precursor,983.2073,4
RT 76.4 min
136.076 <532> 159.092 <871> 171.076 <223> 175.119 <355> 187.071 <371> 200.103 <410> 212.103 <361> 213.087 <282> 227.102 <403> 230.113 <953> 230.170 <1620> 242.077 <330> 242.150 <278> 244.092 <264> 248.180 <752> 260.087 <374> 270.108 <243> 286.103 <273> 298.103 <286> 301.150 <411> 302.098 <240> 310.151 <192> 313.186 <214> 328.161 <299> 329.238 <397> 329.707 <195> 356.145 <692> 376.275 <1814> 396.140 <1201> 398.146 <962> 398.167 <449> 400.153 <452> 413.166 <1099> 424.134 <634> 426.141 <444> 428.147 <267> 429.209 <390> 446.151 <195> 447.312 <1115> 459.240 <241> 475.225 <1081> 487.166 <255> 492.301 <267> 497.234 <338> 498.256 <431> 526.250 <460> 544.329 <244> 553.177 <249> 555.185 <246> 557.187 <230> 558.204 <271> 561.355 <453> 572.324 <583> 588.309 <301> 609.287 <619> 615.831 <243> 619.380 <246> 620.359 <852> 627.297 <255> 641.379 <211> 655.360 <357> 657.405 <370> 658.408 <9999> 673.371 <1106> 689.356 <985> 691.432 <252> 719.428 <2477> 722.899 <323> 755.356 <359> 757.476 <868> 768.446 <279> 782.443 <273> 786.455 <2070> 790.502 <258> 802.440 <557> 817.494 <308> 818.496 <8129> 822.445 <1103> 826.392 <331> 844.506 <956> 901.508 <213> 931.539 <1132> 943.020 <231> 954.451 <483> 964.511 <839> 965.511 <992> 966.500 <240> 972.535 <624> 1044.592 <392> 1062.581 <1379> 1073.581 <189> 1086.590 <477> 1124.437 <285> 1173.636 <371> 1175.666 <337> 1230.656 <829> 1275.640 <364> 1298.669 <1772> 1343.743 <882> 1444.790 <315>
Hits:
- (tmt)-DNLTLWTSDMQTEGEDSQK(tmt)DQLQDVEGEDGS selected as M+1, 60%
Observed mass: 3928.800 Da (M+1 peak)
Fragment matches: 459.240 = b(2), 572.324 = b(3), 673.371 = b(4), 786.455 = b(5), 972.535 = b(6), 1073.581 = b(7), 1275.640 = b(9), 260.087 = y(3)-H2O, 446.151 = y(5)-H2O, 655.360 = b(4)-H2O, 768.446 = b(5)-H2O, 544.329 = a(3), 159.092 = immonium W, 230.170 = intact tag

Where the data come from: The sample originates from Haliotis discus hannai. Ganglia lysed in urea/SDS buffer, trypsin digested, desalted, TMT 10-plex labelled, high-pH C18 fractionated into 10 fractions; EASY-nLC 1200 with Q Exactive HF-X, positive DDA, top-40 HCD. Conditions of this sample: run type: fraction series; material: cerebral ganglion; time of day: 00:00 (group D) and 12:00 (group L) mixed in TMT set. The digesting enzyme was trypsin. These are HCD spectra.